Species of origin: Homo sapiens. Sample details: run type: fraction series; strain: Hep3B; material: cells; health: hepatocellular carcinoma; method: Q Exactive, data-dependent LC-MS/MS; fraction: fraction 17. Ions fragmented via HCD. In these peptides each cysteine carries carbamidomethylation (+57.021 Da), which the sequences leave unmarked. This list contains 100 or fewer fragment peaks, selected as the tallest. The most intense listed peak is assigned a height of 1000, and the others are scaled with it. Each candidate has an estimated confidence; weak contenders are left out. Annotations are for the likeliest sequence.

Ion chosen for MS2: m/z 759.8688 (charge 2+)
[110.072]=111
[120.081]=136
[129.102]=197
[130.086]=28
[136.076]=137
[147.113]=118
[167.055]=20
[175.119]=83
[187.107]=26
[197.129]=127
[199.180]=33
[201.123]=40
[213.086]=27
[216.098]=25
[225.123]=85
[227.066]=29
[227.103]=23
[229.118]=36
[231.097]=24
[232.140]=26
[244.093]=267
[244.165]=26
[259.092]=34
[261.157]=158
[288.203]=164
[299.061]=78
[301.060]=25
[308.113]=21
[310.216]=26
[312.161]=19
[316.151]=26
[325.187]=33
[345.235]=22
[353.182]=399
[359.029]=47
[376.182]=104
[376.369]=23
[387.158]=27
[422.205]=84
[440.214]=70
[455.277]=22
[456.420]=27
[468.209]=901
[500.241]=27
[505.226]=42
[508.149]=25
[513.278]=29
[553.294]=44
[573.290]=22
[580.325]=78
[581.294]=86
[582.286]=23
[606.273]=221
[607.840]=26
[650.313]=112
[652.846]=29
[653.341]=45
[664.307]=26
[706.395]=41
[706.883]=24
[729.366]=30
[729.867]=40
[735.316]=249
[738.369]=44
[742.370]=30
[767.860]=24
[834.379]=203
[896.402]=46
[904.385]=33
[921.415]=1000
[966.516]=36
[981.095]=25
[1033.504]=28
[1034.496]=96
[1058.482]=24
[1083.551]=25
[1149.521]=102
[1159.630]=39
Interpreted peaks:
y1 +K: 147.113
y2 +N: 261.157
y3 +D: 376.182
y4 +E: 505.226
y5 +T: 606.273
y6 +E: 735.316
y7 +V: 834.379
y8 +S: 921.415
y9 +I: 1034.496
y10 +D: 1149.521
y1-H2O: 129.102
y1-NH3: 130.086
y8-NH3: 904.385
b2-NH3: 225.123
b3-NH3: 353.182
b4-NH3: 468.209
b5-NH3: 581.294
internal SV: 187.107
internal IS: 201.123
internal ET-H2O: 213.086
internal QD-CO: 216.098
internal DI: 229.118
internal ET: 231.097
internal QD: 244.093
internal DIS: 316.151
Suggested sequence: QIQDISVETEDNK
How sure: high
Modified residues: none | Theoretical neutral mass: 1517.7209 Da | Precursor mass error: +1.4 ppm | Matched intensity: 65% | Measured neutral mass: 1517.723 Da